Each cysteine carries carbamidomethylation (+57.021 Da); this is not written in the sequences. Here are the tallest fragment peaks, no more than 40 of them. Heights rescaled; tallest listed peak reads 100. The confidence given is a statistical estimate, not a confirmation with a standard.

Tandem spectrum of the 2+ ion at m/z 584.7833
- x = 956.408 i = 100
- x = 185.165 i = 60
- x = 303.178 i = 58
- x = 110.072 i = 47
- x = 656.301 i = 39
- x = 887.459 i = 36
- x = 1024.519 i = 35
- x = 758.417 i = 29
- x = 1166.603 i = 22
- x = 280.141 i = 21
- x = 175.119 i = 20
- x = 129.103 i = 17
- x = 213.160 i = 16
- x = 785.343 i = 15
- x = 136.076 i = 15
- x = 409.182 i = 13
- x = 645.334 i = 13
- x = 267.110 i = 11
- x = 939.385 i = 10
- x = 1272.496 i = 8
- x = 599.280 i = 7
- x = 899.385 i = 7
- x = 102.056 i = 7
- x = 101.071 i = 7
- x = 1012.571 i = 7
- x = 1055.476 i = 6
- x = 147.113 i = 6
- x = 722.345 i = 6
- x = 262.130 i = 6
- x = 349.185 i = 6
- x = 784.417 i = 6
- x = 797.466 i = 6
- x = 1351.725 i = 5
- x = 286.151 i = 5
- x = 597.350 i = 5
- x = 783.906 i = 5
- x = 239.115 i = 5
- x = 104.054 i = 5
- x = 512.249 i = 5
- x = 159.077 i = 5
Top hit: LVGNEGSYSSR (confidence 0.99)
Modifications: none; Chemical formula: C48H77N15O19; Precursor mass error: +0.0 ppm; Bonds covered: 9 of 10; Protein match: C3H1-type domain-containing protein (Tb10.70.6380, Q38C87); Neutral mass: 1167.552 Da; Order not fixed by the main ion series: none
Fragment annotation:
102.056 Imm-E
136.076 Imm-Y
175.119 y1
185.165 a2
213.160 b2
349.185 y3
512.249 y4
599.280 y5
656.301 y6
785.343 y7
899.385 y8
939.385 y9-NH3
956.408 y9
1055.476 y10

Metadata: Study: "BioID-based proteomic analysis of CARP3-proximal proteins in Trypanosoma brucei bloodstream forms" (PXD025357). This sample is of Trypanosoma brucei origin. Conditions of this sample: material: cells; time: bloodstream form. Proteins were digested with trypsin. The experiment used Q Exactive as its mass spectrometer. Note that fragments of known charge are reported as if singly charged.